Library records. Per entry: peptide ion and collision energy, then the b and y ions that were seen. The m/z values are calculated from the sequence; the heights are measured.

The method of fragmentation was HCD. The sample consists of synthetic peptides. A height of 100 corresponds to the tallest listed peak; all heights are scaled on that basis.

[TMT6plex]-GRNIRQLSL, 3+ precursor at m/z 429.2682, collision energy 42
132.102	45	y1
219.134	31	y2
222.150	31	b2 2+
279.172	36	b3 2+
287.192	11	b1
335.714	20	b4 2+
413.764	100	b5 2+
443.293	9	b2
477.793	5	b6 2+
534.335	2	b7 2+
557.336	4	b3
616.378	9	y5
670.420	11	b4
729.462	4	y6
843.505	4	y7

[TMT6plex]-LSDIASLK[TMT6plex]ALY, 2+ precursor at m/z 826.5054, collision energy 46
343.254	20	b1
430.286	10	b2
545.313	100	b3
643.908	8	b8 2+
658.397	25	b4
679.426	2	b9 2+
723.460	6	y4
729.434	24	b5
816.466	25	b6
836.544	3	y5
923.576	4	y6
929.551	7	b7
994.613	2	y7
1107.698	2	y8

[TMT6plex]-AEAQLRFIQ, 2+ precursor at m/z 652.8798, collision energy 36
147.076	38	y1
260.160	14	y2
301.207	24	b1
430.250	33	b2
449.769	90	b6 2+
501.287	38	b3
523.303	38	b7 2+
563.330	5	y4
579.845	38	b8 2+
629.346	100	b4
676.414	14	y5
742.430	33	b5
804.473	10	y6
875.510	57	y7
1004.552	48	y8

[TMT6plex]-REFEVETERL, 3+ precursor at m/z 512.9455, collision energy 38
132.102	14	y1
193.639	22	b1 2+
258.161	35	b2 2+
259.650	2	y4 2+
288.203	36	y2
331.695	14	b3 2+
373.706	3	y6 2+
386.271	4	b1
396.216	100	b4 2+
417.246	15	y3
445.750	29	b5 2+
510.272	91	b6 2+
515.314	3	b2
518.293	73	y4
560.795	45	b7 2+
625.317	71	b8 2+
647.336	90	y5
746.404	57	y6
791.425	10	b4
875.447	11	y7
890.493	4	b5
1019.536	3	b6
1022.515	12	y8
1120.584	2	b7
1151.558	3	y9

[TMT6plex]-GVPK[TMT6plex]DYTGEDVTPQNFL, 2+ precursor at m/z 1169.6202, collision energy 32
279.170	4	y2
287.192	7	b1
386.260	31	b2
393.213	6	y3
521.272	3	y4
618.325	84	y5
638.869	3	b8 2+
703.390	13	b9 2+
719.372	14	y6
760.904	90	b10 2+
810.438	44	b11 2+
840.571	6	b4
860.962	100	b12 2+
909.488	6	b13 2+
955.598	35	b5
973.517	24	b14 2+
1030.539	39	b15 2+
1104.073	17	b16 2+
1118.661	6	b6
1219.709	6	b7
1276.730	3	b8
1405.773	5	b9
1520.800	19	b10
1619.868	14	b11
1720.916	21	b12

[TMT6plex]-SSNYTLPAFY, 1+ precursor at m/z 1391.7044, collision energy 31
317.202	4	b1
329.150	3	y2
404.234	3	b2
497.239	6	y4
518.277	15	b3
610.324	1	y5
681.341	33	b4
782.388	100	b5
895.472	70	b6
992.525	4	b7
1063.562	12	b8
1210.631	5	b9

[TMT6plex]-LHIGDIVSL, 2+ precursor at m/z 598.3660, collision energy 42
110.071	2	imm H
132.102	4	y1
219.134	9	y2
325.713	10	b4 2+
343.254	10	b1
383.226	100	b5 2+
439.768	3	b6 2+
480.313	38	b2
593.397	5	b3
650.419	2	b4
765.446	34	b5
878.530	4	b6

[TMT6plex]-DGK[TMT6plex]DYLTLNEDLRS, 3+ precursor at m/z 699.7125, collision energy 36
262.151	3	y2
345.197	10	b1
375.235	100	y3
380.242	3	b3 2+
437.755	59	b4 2+
490.262	4	y4
519.287	10	b5 2+
575.829	14	b6 2+
626.353	13	b7 2+
682.895	6	b8 2+
733.348	3	y6
739.916	5	b9 2+
804.438	4	b10 2+
846.432	2	y7
861.951	31	b11 2+
874.503	1	b4
876.970	4	y13 2+
918.493	1	b12 2+
947.479	3	y8
1060.563	1	y9
1223.627	3	y10